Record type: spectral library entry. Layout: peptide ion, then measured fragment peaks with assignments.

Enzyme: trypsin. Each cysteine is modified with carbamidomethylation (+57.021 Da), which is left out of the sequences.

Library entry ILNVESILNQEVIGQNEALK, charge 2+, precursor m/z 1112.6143
147.1127; 111 (y1)
186.1234; 138 (int(NV-CO))
199.1802; 175 (a2)
214.1181; 141 (int(NV))
227.1749; 230 (b2)
228.1338; 134 (int(LN))
260.1967; 100 (y2)
296.1957; 99
327.2015; 106 (int(LNV))
331.2332; 135 (y3)
341.2176; 574 (b3)
343.1601; 146 (int(NVE))
411.2231; 93
412.2908; 130 (a4)
440.2855; 185 (b4)
456.2441; 160 (int(LNVE))
525.2661; 141
569.3280; 122 (b5)
574.3181; 243 (y5)
638.3492; 174 (b6-H2O)
639.3357; 124 (b6-NH3)
656.3601; 171 (b6)
702.3776; 98 (y6)
734.4071; 137
751.4338; 207 (b7-H2O)
752.4229; 110 (b7-NH3)
759.3973; 999 (y7)
769.4438; 119 (b7)
872.4816; 512 (y8)
971.5500; 275 (y9)
991.5518; 123
1048.5696; 171
1100.5918; 276 (y10)
1211.6188; 110 (y11-NH3)
1228.6521; 150 (y11)
1342.6920; 520 (y12)
1455.7784; 524 (y13)
1568.8635; 97 (y14)
1655.8915; 189 (y15)
1784.9263; 93 (y16)
Estimated probability: 99%

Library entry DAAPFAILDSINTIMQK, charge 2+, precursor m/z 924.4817
120.0808; 140 (imm. F)
147.1128; 100 (y1)
159.0763; 105 (a2)
187.0712; 319 (b2)
215.1389; 150 (int(TI))
217.1333; 462 (int(PF-CO))
243.1336; 192
245.1282; 472 (int(PF))
258.1083; 142 (b3)
258.1447; 109 (y2-NH3)
260.1058; 103 (int(MQ))
262.1546; 110
316.1653; 939 (int(APF))
372.1757; 157
401.2544; 246
406.2113; 472 (y3)
429.2495; 316 (int(PFAI))
431.1917; 189
502.2291; 120 (b5)
519.2955; 145 (y4)
573.2653; 278 (b6)
620.3445; 142 (y5)
657.3602; 147 (int(PFAILD))
686.3482; 147 (b7)
734.3853; 269 (y6)
795.9312; 169 (y14 2+)
847.4705; 144 (y7)
880.4882; 124
934.5004; 388 (y8)
986.5271; 250
1037.0513; 231
1049.5287; 685 (y9)
1087.0858; 142
1143.6088; 145
1144.1090; 260
1162.6121; 999 (y10)
1275.6975; 449 (y11)
1346.7332; 370 (y12)
1493.7965; 98 (y13)
1590.8533; 117 (y14)
Estimated probability: 99%

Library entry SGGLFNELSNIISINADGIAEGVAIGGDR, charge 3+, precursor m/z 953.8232
120.0806; 87 (imm. F)
129.1018; 71
136.0753; 144
175.1184; 217 (y1)
186.0867; 120 (int(NA))
201.1226; 85 (int(LS))
202.0813; 75 (b3)
228.1335; 95 (int(NI))
242.1488; 94 (int(GIA))
258.1080; 94 (int(AEG))
315.1651; 162 (b4)
347.1667; 75 (y3)
358.1352; 74 (int(NADG))
404.1876; 501 (y4)
424.2172; 80
446.1639; 102
517.2719; 242 (y5)
554.2626; 74
588.3086; 338 (y6)
679.3048; 72
687.3753; 136 (y7)
688.2922; 74 (b7-NH3)
705.3184; 77 (b7)
744.3974; 641 (y8)
818.3994; 153 (b8)
873.4408; 395 (y9)
944.4764; 999 (y10)
995.5345; 99
996.5373; 229
997.5410; 273
1019.4754; 82 (b10)
1057.5598; 76 (y11)
1114.5800; 293 (y12)
1115.5674; 177
1132.5582; 320 (b11)
1158.5880; 97
1229.6093; 266 (y13)
1245.6489; 121 (b12)
1300.6404; 126 (y14)
1414.6899; 126 (y15)
Estimated probability: 99%

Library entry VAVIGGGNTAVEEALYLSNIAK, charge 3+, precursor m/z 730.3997
102.0553; 164 (imm. E)
120.0808; 205
129.1022; 175 (y1-H2O)
130.0863; 117 (y1-NH3)
136.0756; 513 (imm. Y)
143.1178; 220 (a2)
147.1127; 207 (y1)
171.1126; 610 (b2)
185.1647; 121
187.1439; 110
201.1228; 167 (y2-NH3)
215.1388; 117
218.1496; 298 (y2)
225.1595; 203
228.1340; 103 (int(NI))
229.1182; 141 (int(VE))
249.1594; 168 (int(LY-CO))
259.0920; 252 (int(EE))
270.1806; 608 (b3)
277.1543; 104 (int(LY))
315.1653; 188 (int(LSN))
331.2332; 117 (y3)
355.2692; 135 (a4)
358.1594; 105 (int(VEE))
383.2641; 162 (b4)
445.2759; 242 (y4)
532.3081; 684 (y5)
599.3107; 128
645.3914; 608 (y6)
769.4174; 153 (b9)
808.4550; 999 (y7)
823.4337; 116 (b10-NH3)
840.4555; 293 (b10)
921.5375; 386 (y8)
939.5247; 215 (b11)
992.5750; 258 (y9)
1068.5695; 152 (b12)
1121.6196; 164 (y10)
1250.6591; 221 (y11)
1268.6467; 113 (b14)
Estimated probability: 99%